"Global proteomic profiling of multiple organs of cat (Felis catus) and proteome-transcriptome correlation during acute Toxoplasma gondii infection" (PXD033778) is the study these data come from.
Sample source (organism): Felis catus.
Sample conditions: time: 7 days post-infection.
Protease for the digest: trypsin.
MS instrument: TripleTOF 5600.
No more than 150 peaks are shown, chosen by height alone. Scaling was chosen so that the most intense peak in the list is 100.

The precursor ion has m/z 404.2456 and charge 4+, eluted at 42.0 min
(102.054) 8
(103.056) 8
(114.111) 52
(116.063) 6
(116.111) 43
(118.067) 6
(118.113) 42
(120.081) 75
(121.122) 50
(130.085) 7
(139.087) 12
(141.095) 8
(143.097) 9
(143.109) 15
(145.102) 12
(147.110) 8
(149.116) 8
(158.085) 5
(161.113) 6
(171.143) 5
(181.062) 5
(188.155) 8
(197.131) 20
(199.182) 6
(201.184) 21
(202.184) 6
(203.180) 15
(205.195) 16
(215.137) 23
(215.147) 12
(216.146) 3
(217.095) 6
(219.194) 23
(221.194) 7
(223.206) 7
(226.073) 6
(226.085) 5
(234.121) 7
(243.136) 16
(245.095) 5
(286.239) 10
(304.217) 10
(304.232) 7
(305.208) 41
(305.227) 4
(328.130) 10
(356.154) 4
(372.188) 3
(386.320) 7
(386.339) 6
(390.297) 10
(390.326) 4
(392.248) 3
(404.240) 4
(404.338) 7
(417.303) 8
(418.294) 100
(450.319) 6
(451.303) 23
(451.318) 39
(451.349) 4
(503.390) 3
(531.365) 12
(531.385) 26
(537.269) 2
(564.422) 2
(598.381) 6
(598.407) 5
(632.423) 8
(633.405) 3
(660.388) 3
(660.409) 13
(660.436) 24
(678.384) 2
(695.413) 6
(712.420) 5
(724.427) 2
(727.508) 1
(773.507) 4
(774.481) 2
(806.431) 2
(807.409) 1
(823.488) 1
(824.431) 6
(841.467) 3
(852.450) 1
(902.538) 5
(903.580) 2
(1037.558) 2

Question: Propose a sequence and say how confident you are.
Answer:
- (+304.21)-LIEIENFK(+304.21)	near certain, 99%

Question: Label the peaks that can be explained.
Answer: 451.318 is y1, 598.381 is y2, 712.420 is y3, 841.467 is y4, 418.294 is b1, 531.385 is b2, 660.436 is b3, 773.507 is b4, 902.538 is b5, 695.413 is y3-NH3, 824.431 is y4-NH3, 390.297 is a1, 503.390 is a2, 632.423 is a3, 102.054 is E immonium, 114.111 is tag reporter, 116.111 is tag reporter, 118.113 is tag reporter, 121.122 is tag reporter